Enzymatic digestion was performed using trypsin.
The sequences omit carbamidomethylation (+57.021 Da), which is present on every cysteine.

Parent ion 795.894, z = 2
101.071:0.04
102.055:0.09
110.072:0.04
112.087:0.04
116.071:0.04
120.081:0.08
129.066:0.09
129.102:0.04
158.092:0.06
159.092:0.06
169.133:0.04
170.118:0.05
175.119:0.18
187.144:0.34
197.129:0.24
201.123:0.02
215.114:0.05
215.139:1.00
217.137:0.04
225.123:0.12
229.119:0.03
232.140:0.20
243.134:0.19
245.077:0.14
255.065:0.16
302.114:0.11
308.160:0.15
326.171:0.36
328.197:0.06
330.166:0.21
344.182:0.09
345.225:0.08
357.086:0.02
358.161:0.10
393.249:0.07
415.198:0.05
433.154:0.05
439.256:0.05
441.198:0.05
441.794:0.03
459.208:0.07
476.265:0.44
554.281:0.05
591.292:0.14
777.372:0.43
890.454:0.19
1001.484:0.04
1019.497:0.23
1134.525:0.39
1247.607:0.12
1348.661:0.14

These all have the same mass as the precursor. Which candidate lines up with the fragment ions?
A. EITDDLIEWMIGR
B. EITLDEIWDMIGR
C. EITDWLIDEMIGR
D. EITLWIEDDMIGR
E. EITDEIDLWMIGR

B fits best. b and y ions matched in the spectrum: 9 for A, 13 for B, 9 for C, 10 for D and 10 for E.

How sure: confident, 99%
Fragment annotation: 102.055 -> a1 | 112.087 -> immonium R-NH3 | 158.092 -> y1-NH3 | 159.092 -> immonium W | 175.119 -> y1 | 201.123 -> internal LD-CO | 215.114 -> y2-NH3 | 215.139 -> a2 | 225.123 -> b2-H2O | 229.119 -> internal LD | 232.140 -> y2 | 243.134 -> b2 | 245.077 -> internal DE | 302.114 -> internal WD | 326.171 -> b3-H2O | 328.197 -> y3-NH3 | 330.166 -> internal TLD | 344.182 -> b3 | 345.225 -> y3 | 358.161 -> internal LDE | 415.198 -> internal IWD | 433.154 -> internal WDM | 439.256 -> b4-H2O | 459.208 -> internal TLDE | 476.265 -> y4 | 554.281 -> b5-H2O | 591.292 -> y5 | 777.372 -> y6 | 890.454 -> y7 | 1001.484 -> y8-H2O | 1019.497 -> y8 | 1134.525 -> y9 | 1247.607 -> y10 | 1348.661 -> y11